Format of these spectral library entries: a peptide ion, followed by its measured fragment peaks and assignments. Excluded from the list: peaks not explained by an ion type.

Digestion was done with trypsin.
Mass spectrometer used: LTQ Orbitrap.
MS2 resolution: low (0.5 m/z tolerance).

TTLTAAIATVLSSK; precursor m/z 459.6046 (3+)
578.90 | 10000 y12-18^2 / 528.77 | 7473 b11^2 / 434.16 | 6796 y4 / 321.05 | 4740 y3 /
372.23 | 3276 b8^2 / 634.28 | 3066 y6 / 463.23 | 2981 b10-18^2 / 572.31 | 2895 b12^2 /
422.77 | 2820 b9^2 / 672.13 | 2361 b7 / 533.26 | 2179 y5 / 559.17 | 2172 b6 /
202.93 | 1967 b2 / 353.11 | 1850 y7^2 / 587.90 | 1586 y12^2 / 705.27 | 1448 y7 /
413.71 | 1176 b9-18^2 / 317.78 | 1158 y6^2 / 635.31 | 1118 y6 13C / 435.16 | 1108 y4 13C /
687.34 | 1089 y7-18 / 706.29 | 553 y7 13C / 743.31 | 536 b8
Assignment confidence: confident

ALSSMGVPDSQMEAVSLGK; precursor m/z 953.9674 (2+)
1261.32 | 10000 y12 / 1262.30 | 5679 y12 13C / 646.06 | 2139 b7 / 628.16 | 1691 b7-18 /
647.15 | 880 b7 13C / 1417.36 | 779 y14 / 944.25 | 670 y9-18 / 629.19 | 533 b7-18 13C /
404.17 | 520 y4 / 1418.41 | 502 y14 13C / 861.90 | 307 y17^2 / 1360.25 | 303 y13 /
1361.26 | 161 y13 13C
Assignment confidence: confident

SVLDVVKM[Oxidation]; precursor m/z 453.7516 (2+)
720.25 | 10000 y6 / 721.28 | 2986 y6 13C / 186.86 | 2966 b2 / 607.20 | 2886 y5 /
613.10 | 2639 b6 / 393.10 | 2401 y3 / 159.06 | 2146 a2 / 514.12 | 1669 b5 /
294.03 | 1641 y2 / 166.02 | 1298 y1 / 360.67 | 1295 y6^2 / 444.58 | 987 precursor-18^2 /
299.98 | 760 b3 / 614.13 | 726 b6 13C / 608.18 | 717 y5 13C / 492.19 | 665 y4 /
415.14 | 575 b4 / 496.26 | 569 b5-18 / 515.21 | 450 b5 13C / 394.08 | 340 y3 13C /
497.28 | 187 b5-18 13C / 493.21 | 133 y4 13C
Assignment confidence: confident

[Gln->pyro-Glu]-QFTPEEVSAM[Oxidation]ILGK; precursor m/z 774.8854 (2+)
595.37 | 10000 y11^2 / 735.45 | 8236 y7 / 814.17 | 7761 b7 / 834.46 | 4983 y8 /
736.49 | 2403 y7 13C / 835.51 | 1997 y8 13C / 963.48 | 1949 y9 / 815.20 | 1928 b7 13C /
586.16 | 1885 b5 / 1402.66 | 1820 b13 / 715.11 | 1755 b6 / 577.51 | 1743 y5 /
648.24 | 1527 y6 / 964.63 | 1264 y9 13C / 697.36 | 1117 b6-18 / 1119.36 | 884 b10 /
765.96 | 867 precursor-18^2 / 430.23 | 850 y4 / 578.38 | 750 y5 13C / 587.01 | 725 b5 13C /
901.18 | 569 b8 / 1215.40 | 569 b11-17
Assignment confidence: confident

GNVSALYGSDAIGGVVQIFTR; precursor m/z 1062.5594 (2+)
976.45 | 10000 y9 / 1148.27 | 6396 b12 / 664.34 | 4666 y5 / 763.28 | 4541 y6 /
977.44 | 4302 y9 13C / 423.21 | 3276 y3 / 1149.19 | 2930 b12 13C / 919.41 | 2695 y8 /
1419.45 | 2546 y14 / 764.37 | 2009 y6 13C / 1205.30 | 1874 b13 / 536.23 | 1869 y4 /
920.39 | 1698 y8 13C / 1420.47 | 1548 y14 13C / 665.36 | 1466 y5 13C / 1053.45 | 1276 precursor-18^2 /
1206.22 | 1267 b13 13C / 1089.49 | 1167 y10 / 1035.22 | 1121 b11 / 688.19 | 1062 b7-17 /
1275.41 | 1057 y12 / 1090.45 | 960 y10 13C / 1583.50 | 923 y15 13C / 1582.53 | 898 y15 /
1160.38 | 842 y11 / 1187.28 | 775 b13-18 / 1161.45 | 745 y11 13C / 964.16 | 720 b10 /
705.21 | 717 b7 / 862.57 | 583 y7
Assignment confidence: confident